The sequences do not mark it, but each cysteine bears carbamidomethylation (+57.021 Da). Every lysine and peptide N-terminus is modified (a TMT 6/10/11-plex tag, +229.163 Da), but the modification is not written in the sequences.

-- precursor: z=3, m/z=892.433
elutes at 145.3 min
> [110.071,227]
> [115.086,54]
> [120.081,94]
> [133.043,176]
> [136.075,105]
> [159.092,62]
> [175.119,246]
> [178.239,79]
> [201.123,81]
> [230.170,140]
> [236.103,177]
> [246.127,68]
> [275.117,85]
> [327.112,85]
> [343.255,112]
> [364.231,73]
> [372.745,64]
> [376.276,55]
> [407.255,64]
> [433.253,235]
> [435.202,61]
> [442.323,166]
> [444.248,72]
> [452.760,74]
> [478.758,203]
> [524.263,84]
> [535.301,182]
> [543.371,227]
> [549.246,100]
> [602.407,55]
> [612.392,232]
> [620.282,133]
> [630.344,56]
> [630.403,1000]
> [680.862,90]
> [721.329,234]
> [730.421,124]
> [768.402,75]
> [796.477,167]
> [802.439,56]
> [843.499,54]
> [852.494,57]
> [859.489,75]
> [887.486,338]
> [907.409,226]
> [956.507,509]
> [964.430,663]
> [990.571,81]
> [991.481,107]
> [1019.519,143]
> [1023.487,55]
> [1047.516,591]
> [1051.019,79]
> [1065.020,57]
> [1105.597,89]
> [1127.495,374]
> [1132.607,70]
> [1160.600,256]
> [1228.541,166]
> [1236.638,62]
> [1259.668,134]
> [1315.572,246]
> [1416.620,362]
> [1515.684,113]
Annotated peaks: 133.043 immonium C(cam), 136.075 immonium Y, 159.092 immonium W, 175.119 y1, 201.123 internal VT, 230.170 tag ion, 343.255 b1, 435.202 y3, 442.323 b2, 543.371 b3, 549.246 y4, 602.407 a4, 612.392 b4-H2O, 620.282 y5, 630.403 b4, 721.329 y6, 859.489 a6, 887.486 b6, 907.409 y7, 964.430 y8, 1019.519 a7, 1047.516 b7, 1127.495 y9, 1132.607 a8, 1160.600 b8, 1228.541 y10, 1259.668 b9, 1315.572 y11, 1416.620 y12, 1515.684 y13
Candidates: {"LVTSPCCIVTSTYGWTANMER": "high"}
Formula: C112[13C]4H184N29[15N]O36S3
Source protein: Heat shock protein 90 alpha family class A member 1 (HSP90AA1, A0ABI7XXT9)
Measured neutral mass: 2674.277 Da
Residues whose order the peaks leave open: P5-C6, M19-E20

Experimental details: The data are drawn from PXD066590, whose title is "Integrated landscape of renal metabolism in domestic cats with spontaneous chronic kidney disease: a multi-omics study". Organism: Felis catus. Experimental condition: material: kidney medulla. The protease used was trypsin. Measurements were performed with Orbitrap Fusion Lumos as the instrument.